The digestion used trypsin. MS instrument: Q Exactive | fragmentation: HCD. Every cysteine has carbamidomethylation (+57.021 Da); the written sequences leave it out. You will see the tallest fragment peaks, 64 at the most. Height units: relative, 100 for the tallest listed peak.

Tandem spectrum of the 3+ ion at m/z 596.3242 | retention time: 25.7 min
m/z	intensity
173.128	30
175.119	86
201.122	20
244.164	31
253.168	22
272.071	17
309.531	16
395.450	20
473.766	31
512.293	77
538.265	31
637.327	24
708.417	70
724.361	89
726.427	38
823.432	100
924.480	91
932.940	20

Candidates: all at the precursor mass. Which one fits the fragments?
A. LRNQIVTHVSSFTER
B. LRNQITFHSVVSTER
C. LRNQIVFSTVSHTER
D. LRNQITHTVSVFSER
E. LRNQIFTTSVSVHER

It is D, LRNQITHTVSVFSER.

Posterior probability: 0.99
Annotation:
mz,ion
823.432,y7
924.480,y8
724.361,y6
175.119,y1
512.293,b4
708.417,b6-H2O
726.427,b6
538.265,y4
473.766,b8-H2O++
173.128,TV-CO internal
637.327,y5
253.168,b2-NH3
201.122,TV internal